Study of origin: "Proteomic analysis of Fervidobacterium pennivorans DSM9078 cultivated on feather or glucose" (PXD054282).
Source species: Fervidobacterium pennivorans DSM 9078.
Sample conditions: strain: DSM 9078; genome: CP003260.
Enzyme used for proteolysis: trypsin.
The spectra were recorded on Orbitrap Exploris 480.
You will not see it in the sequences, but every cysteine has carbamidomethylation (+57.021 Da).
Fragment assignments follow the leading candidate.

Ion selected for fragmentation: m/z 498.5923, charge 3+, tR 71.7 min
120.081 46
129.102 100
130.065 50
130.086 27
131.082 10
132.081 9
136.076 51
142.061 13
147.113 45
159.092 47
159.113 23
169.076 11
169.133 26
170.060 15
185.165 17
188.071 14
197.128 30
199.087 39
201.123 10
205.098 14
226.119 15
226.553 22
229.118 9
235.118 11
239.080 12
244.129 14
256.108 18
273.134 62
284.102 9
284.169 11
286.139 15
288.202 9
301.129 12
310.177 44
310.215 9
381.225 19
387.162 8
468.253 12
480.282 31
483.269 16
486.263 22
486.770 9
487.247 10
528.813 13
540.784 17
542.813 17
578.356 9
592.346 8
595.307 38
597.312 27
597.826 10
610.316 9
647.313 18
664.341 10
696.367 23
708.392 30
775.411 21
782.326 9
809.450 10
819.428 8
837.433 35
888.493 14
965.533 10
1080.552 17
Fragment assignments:
| m/z | ion |
|---|---|
| 147.11 | y1 +K |
| 310.18 | y2 +Y |
| 480.28 | y4 +GI |
| 595.31 | y5 +D |
| 708.39 | y6 +I |
| 837.43 | y7 +E |
| 965.53 | y8 +K |
| 483.27 | y8++ |
| 1080.55 | y9 +D |
| 540.78 | y9++ |
| 301.13 | b2 +NW |
| 129.10 | y1-H2O |
| 130.09 | y1-NH3 |
| 819.43 | y7-H2O |
| 284.10 | b2-NH3 |
| 273.13 | a2 |
| 286.14 | internal IDG |
| 136.08 | imm(Y) |
| 159.09 | imm(W) |
Candidates, best first:
1) NWIDKEIDGIYK [0.99]
Calculated monoisotopic mass: 1492.7562 Da | Explained intensity: 45% | Cleavages seen: 9 of 11 | Protein's organism: Fervidobacterium pennivorans | Residues the ladder does not order: N1-W2, G9-I10